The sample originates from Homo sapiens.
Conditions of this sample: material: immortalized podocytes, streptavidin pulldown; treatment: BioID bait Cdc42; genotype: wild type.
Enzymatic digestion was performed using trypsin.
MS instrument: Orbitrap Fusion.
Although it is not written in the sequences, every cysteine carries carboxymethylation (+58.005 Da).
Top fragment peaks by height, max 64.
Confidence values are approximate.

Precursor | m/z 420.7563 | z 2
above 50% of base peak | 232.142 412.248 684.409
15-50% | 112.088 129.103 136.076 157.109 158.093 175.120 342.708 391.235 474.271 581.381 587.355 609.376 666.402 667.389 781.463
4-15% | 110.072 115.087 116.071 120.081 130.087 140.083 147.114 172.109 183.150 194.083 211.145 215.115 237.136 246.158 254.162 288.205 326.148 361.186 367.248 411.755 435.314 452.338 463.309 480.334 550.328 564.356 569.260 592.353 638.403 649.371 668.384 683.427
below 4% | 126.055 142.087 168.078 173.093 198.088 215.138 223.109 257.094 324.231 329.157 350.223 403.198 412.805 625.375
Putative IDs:
* RPLLEGR (0.99)
Modified residues: none
Chemical formula: C36H65N13O10
Precursor mass error: +0.4 ppm
Explained intensity: 69%
Bonds covered: 6 of 6
Neutral mass: 839.498 Da
Residues whose order the peaks leave open: none
Peak identities: y1 (175.120); y2 (232.142); y3 (361.186); y4 (474.271); y5 (587.355); y6 (684.409); y6++ (342.708); b2 (254.162); b3 (367.248); b4 (480.334); b5 (609.376); b6 (666.402); y1-H2O (157.109); y1-NH3 (158.093); y2-NH3 (215.115); b2-NH3 (237.136); b3-NH3 (350.223); b4-NH3 (463.309); b5-NH3 (592.353); b6-NH3 (649.371); a4 (452.338); a5 (581.381); a6 (638.403); prec-H2O++ (411.755); prec-NH3++ (412.248); internal PL-CO (183.150); internal PL (211.145); internal PLL (324.231); immonium R-NH3 (112.088)